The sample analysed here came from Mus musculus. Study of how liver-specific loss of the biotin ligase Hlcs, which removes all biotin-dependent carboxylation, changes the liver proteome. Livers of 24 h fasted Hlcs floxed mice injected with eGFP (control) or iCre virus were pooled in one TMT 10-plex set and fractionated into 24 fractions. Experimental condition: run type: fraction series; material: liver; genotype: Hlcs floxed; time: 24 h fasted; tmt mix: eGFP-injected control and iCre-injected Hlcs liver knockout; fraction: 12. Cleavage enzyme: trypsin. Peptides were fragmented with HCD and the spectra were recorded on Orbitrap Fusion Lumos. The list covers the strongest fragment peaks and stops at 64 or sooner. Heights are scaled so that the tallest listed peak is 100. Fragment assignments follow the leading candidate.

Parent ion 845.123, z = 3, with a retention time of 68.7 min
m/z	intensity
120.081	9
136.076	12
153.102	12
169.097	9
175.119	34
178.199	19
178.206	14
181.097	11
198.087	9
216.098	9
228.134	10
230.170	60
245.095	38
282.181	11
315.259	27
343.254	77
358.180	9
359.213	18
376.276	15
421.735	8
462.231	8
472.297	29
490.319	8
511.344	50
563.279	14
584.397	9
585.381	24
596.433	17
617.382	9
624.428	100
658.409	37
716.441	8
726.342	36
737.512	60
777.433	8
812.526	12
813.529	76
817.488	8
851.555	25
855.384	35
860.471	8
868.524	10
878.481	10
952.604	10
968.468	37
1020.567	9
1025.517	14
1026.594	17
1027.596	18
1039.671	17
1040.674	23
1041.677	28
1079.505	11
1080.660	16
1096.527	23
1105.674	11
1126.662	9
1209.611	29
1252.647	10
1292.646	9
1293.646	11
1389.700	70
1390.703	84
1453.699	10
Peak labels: {"175.119": "y1", "462.231": "y4", "563.279": "y5", "726.342": "y6", "855.384": "y7", "968.468": "y8", "1096.527": "y9", "1209.611": "y10", "1453.699": "y12", "343.254": "b1", "511.344": "b3", "624.428": "b4", "737.512": "b5", "851.555": "b6", "952.604": "b7", "1080.660": "b8", "1079.505": "y9-NH3", "1292.646": "y11-CH4SO", "1389.700": "y12-CH4SO", "315.259": "a1", "596.433": "a4", "169.097": "int PA", "198.087": "int NT-H2O", "216.098": "int NT", "228.134": "int LN", "245.095": "int PM[Oxidation]", "282.181": "int PAL", "358.180": "int PM[Oxidation]L", "136.076": "imm(Y)", "230.170": "tag ion", "1293.646": "y11-CH4SO isotope", "1390.703": "y12-CH4SO isotope"}
Candidate: [TMT6plex]-IPALLNTQPM[Oxidation]LQLEYTATDR (confidence 99%)
Mods: a TMT 6/10/11-plex tag on the N-terminus and oxidation on M10; Theoretical neutral mass: 2532.3461 Da; Cleavages seen: 15 of 19; Source protein: Fatty acid synthase (Fasn, P19096); Protein positions: 1251-1270; Protein's organism: Mus musculus; Neutral mass: 2532.347 Da